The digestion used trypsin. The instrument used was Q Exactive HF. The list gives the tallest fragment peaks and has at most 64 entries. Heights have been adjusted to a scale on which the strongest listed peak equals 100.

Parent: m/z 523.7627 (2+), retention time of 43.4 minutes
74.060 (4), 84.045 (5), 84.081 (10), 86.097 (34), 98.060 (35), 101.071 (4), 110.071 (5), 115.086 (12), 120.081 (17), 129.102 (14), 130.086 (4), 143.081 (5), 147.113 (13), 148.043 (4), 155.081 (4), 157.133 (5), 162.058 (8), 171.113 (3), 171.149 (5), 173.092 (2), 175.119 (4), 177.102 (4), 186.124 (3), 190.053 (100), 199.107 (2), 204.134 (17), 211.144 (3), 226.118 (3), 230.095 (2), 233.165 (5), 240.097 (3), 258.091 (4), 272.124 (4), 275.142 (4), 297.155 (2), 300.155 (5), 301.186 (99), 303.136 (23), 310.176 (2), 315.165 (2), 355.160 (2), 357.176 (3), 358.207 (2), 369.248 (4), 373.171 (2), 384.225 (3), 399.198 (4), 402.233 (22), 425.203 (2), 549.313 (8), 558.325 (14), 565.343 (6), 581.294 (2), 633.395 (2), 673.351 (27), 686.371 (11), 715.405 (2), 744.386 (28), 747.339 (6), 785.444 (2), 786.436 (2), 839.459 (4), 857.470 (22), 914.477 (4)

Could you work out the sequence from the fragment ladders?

Precursor: m/z 523.7627; charge: 2+; neutral mass: 1045.511 Da.

With water plus a proton (19.018) as the starting point, the y ladder from the C-terminus reads:
y1 147.113: +128.095 = K
y2 204.134: +57.021 = G
y3 301.186: +97.052 = P
y4 402.233: +101.047 = T
y? 558.325: +156.092 = possibly R, or G + V
y? 673.351: +115.026 = D
y? 744.386: +71.035 = A
y? 857.470: +113.084 = L/I
Final y -> MH+: 189.05 = M(+15.99) with the terminal +42.01

b series, read from the N-terminus, beginning at a proton (1.007):
b1 190.053: +189.046 = M(+15.99) with the terminal +42.01
b2 303.136: +113.083 = L/I

These steps get as far as [Acetyl]-M[Oxidation]LAD<156.092>TPGK, leaving the gaps open. I and L are not distinguished.

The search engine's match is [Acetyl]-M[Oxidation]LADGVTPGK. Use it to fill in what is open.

156.092 Da is GV, whose residues add up to 156.090.
The whole peptide comes to 1045.511 Da, against 1045.511 measured.

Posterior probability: 0.99
Fragment annotation: 74.060 [imm T] | 84.081 [imm K-NH3] | 86.097 [imm L/I] | 129.102 [y_1-H2O+] | 130.086 [y_1-NH3+] | 147.113 [y_1+] | 155.081 [internal PG] | 162.058 [a_1+] | 171.113 [internal TP-CO] | 186.124 [y_2-H2O+] | 190.053 [b_1+] | 199.107 [internal TP] | 204.134 [y_2+] | 272.124 [internal DGV] | 275.142 [a_2+] | 300.155 [internal LAD] | 301.186 [y_3+] | 303.136 [b_2+] | 310.176 [b_3-CH4SO+] | 357.176 [internal LADG] | 373.171 [internal DGVT] | 384.225 [y_4-H2O+] | 402.233 [y_4+] | 425.203 [b_4-CH4SO+] | 558.325 [y_6+] | 581.294 [b_6-CH4SO+] | 673.351 [y_7+] | 744.386 [y_8+] | 839.459 [y_9-H2O+] | 857.470 [y_9+]